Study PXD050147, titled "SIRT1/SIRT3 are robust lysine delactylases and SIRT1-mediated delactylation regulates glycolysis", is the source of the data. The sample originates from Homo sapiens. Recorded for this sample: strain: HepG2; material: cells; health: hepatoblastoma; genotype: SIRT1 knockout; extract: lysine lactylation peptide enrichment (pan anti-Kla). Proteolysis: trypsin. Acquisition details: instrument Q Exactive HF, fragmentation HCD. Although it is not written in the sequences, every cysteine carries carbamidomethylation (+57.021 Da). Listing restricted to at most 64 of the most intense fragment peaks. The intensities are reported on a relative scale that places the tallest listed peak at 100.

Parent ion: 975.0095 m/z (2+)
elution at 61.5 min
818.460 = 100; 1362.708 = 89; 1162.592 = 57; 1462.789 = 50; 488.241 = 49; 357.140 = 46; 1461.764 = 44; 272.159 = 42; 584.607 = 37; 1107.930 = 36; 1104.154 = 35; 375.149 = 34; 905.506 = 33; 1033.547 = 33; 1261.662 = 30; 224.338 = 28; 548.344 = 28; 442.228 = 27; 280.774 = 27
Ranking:
- TDTGIVTVEQSPSSSK(lac)LK (less likely)
Fragment matches:
818.460 = 100 y7; 1362.708 = 89 y12; 1162.592 = 57 y10; 1462.789 = 50 ?; 488.241 = 49 b5; 357.140 = 46 b4-18; 1461.764 = 44 y13; 272.159 = 42 internal TGI; 584.607 = 37 ?; 1107.930 = 36 ?; 1104.154 = 35 ?; 375.149 = 34 b4; 905.506 = 33 ?; 1033.547 = 33 y9; 1261.662 = 30 y11; 224.338 = 28 ?; 548.344 = 28 ?; 442.228 = 27 ?; 280.774 = 27 ?